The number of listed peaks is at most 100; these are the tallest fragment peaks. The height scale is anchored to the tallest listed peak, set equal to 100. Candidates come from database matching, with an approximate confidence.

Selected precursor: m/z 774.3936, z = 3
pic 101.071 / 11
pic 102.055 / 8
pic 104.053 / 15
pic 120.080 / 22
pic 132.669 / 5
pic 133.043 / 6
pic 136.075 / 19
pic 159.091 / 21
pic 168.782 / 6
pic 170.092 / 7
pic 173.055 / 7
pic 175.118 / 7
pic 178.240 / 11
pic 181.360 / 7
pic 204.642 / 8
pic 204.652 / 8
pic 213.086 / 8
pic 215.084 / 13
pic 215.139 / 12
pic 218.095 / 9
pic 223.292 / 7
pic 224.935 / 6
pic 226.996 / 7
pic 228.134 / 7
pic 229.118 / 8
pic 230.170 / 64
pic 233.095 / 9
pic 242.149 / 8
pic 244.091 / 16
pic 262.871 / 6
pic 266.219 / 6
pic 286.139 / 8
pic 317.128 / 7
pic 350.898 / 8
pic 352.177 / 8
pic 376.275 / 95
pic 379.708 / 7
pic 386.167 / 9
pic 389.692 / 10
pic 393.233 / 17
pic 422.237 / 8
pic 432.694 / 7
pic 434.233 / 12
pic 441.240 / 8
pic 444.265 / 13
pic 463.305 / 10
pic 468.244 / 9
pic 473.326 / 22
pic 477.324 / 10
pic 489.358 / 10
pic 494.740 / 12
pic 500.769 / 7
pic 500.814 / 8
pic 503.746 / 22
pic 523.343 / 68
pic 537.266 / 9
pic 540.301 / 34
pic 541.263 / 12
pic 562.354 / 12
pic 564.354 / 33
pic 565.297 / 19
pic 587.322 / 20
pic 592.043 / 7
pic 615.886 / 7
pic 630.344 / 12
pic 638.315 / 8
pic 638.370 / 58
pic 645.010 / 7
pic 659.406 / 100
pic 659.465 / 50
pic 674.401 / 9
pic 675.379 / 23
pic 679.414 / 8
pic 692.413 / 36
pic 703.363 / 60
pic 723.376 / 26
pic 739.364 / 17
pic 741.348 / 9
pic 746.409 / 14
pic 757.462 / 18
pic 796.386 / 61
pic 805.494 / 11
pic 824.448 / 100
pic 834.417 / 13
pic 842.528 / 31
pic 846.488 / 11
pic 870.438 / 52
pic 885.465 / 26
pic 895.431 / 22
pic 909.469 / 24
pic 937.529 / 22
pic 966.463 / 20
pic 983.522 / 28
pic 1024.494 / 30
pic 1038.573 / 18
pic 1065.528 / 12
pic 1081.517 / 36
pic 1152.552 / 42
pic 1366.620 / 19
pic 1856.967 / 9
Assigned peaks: 824.448 y4+, 376.275 y1+, 523.343 y2+, 230.170 cleaved tag, 796.386 b5+, 638.370 y3+, 1152.552 b9+, 1081.517 b8+, 1024.494 b7+, 909.469 b6+, 937.529 y5+, 120.080 imm F, 159.091 imm W, 1366.620 b11-H2O+, 1038.573 y6+, 739.364 b4+, 244.091 int(DGA), 104.053 imm M, 537.266 b2+, 286.139 int(GID), 638.315 b3+, 133.043 imm C(cam)
Top hit: [TMT6plex]-FC[Carbamidomethyl]TTGIDGAMTIWDFK[TMT6plex], 0.99
PTMs: a TMT 6/10/11-plex tag on the N-terminus, carbamidomethylation on C2 and a TMT 6/10/11-plex tag on K16; Calculated mass: 2320.1638 Da; Mass error: -2.1 ppm; Share of listed intensity explained: 39%; Precursor neutral mass: 2320.159 Da

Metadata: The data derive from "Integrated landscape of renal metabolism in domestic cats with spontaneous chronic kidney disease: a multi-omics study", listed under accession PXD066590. Organism: Felis catus. Conditions of this sample: material: kidney cortex. Proteolysis was carried out with trypsin. The instrument used was Orbitrap Fusion Lumos.